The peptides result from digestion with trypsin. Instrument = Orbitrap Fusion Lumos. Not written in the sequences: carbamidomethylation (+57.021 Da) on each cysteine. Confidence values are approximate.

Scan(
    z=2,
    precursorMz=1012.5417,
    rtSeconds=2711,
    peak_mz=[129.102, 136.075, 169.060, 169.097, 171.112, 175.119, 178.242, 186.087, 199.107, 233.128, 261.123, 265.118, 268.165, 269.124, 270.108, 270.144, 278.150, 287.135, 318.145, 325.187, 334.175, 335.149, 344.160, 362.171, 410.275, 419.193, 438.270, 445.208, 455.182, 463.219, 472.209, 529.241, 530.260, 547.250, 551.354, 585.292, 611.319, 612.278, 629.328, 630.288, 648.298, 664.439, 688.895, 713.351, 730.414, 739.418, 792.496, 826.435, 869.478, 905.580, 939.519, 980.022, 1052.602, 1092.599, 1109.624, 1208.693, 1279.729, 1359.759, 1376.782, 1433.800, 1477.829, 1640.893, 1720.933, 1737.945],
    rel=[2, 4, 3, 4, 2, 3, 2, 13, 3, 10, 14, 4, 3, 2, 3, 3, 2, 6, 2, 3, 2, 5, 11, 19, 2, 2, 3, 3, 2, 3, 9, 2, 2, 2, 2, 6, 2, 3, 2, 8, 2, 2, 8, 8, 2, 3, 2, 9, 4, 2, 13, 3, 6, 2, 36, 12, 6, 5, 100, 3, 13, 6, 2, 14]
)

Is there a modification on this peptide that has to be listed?
Negative.

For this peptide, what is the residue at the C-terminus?
Arginine, symbol R.

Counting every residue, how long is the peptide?
18 residues.

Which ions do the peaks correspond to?
y1 +R at 175.119; y2 +C at 335.149; y3 +H at 472.209; y4 +I at 585.292; y5 +Q at 713.351; y6 +L at 826.435; y7 +L at 939.519; y8 +I at 1052.602; y9 +G at 1109.624; y10 +V at 1208.693; y11 +A at 1279.729; y12 +P at 1376.782; y12 2+ at 688.895; y13 +T at 1477.829; y13 2+ at 739.418; y14 +Y at 1640.893; y15 +P at 1737.945; y15 2+ at 869.478; b2 +GQ at 186.087; b3 +T at 287.135; b5 +PY at 547.250; b6 +T at 648.298; y3-NH3 at 455.182; y9-NH3 at 1092.599; y12-NH3 at 1359.759; y13-H2O 2+ at 730.414; y15-NH3 at 1720.933; b2-NH3 at 169.060; b3-H2O at 269.124; b3-NH3 at 270.108; b5-H2O at 529.241; b6-H2O at 630.288; int. PA at 169.097; int. AV at 171.112; int. TP at 199.107; int. PY-CO at 233.128; int. PY at 261.123; int. YT at 265.118; int. PAV at 268.165; int. TPA at 270.144; int. PAVG at 325.187; int. TPY-H2O at 344.160; int. TPY at 362.171; int. PAVGI at 438.270; int. TPYT at 463.219; int. PYTPA at 530.260; int. PAVGIL at 551.354; int. PYTPAV at 629.328; imm. Y at 136.075

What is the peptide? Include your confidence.
GQTPYTPAVGILLQIHCR 99%